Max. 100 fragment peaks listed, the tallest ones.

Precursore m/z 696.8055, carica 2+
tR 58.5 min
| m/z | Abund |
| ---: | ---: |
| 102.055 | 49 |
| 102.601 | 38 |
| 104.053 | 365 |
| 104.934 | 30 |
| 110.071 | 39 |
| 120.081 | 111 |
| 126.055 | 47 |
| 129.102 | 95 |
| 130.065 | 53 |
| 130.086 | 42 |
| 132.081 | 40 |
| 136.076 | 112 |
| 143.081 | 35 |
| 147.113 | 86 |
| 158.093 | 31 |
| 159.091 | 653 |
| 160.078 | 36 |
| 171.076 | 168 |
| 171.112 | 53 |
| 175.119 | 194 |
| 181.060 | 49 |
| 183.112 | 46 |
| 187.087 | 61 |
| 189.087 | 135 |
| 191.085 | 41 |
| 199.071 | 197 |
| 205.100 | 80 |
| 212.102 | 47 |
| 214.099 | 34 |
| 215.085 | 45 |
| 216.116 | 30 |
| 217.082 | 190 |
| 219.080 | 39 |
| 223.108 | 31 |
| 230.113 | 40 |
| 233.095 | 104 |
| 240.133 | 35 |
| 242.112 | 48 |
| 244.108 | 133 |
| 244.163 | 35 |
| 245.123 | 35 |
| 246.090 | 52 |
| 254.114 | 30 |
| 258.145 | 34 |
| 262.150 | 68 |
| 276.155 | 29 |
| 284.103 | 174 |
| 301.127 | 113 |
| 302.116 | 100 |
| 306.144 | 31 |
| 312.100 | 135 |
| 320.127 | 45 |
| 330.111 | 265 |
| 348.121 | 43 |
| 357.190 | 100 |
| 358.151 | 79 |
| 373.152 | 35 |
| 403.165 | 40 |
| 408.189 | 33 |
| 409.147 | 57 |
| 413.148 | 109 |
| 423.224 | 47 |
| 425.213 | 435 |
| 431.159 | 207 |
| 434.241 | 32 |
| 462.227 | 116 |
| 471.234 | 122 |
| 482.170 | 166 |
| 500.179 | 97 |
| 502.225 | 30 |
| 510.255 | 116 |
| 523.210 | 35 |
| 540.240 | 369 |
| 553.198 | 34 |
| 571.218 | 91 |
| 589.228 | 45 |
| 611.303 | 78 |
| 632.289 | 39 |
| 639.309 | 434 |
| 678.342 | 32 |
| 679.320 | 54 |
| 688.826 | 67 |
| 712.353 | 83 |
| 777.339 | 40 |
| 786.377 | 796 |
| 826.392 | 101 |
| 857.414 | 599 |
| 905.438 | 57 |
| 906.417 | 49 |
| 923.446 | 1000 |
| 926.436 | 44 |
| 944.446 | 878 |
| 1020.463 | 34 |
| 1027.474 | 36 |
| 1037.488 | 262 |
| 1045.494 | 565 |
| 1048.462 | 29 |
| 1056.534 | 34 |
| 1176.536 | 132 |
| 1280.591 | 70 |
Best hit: ESMTSAFVDYSR - 0.99
Mods: none
Chemical formula: C59H89N15O22S
Calculated monoisotopic mass: 1391.6027 Da
Precursor mass error: -4.5 ppm
Matched intensity: 54%
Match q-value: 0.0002
Source protein: TonB-dependent receptor domain protein (PBR_2767, D8DZ54)
Position in protein: 444-455
Protein's organism: Segatella baroniae
Neutral mass: 1391.596 Da
Residues the ladder does not order: none
Annotation:
| m/z | ion |
|---|---|
| 944.446 | y8 |
| 786.377 | y6 |
| 857.414 | y7 |
| 1045.494 | y9 |
| 425.213 | y3 |
| 639.309 | y5 |
| 540.240 | y4 |
| 104.053 | imm(M) |
| 330.111 | b3-H2O |
| 431.159 | b4-H2O |
| 199.071 | b2-H2O |
| 175.119 | y1 |
| 217.082 | b2 |
| 189.087 | a2 |
| 1176.536 | y10 |
| 136.076 | imm(Y) |
| 120.081 | imm(F) |
| 233.095 | internal MT |
| 205.100 | internal MT-CO |
| 262.150 | y2 |
| 102.055 | a1 |
| 215.085 | internal MT-H2O |
| 589.228 | b6-H2O |
| 320.127 | a3 |
| 926.436 | y8-H2O |
| 348.121 | b3 |
| 191.085 | internal SM-CO |
| 632.289 | y11++ |
| 219.080 | internal SM |
| 1027.474 | y9-H2O |
| 523.210 | y4-NH3 |
| 245.123 | y2-NH3 |
| 408.189 | y3-NH3 |
| 158.093 | y1-NH3 |
| 306.144 | internal SAF |
Further peaks fit a co-eluting peptide: LGWNPNTTSFEK/2 at m/z 697.34, with y1 147.113, b2 171.112, y2 276.155, b3 357.190, y3 423.224, b4 471.234, y4 510.255, y5 611.303, y6 712.353, y7 826.392, y8 923.446, y9 1037.488, y11 1280.591

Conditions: The sample was sourced from Segatella baroniae B14. Experimental condition: strain: B14; material: cells; medium: M2-B. Peptides were produced with trypsin as the protease. Run on Q Exactive HF, fragmented with HCD.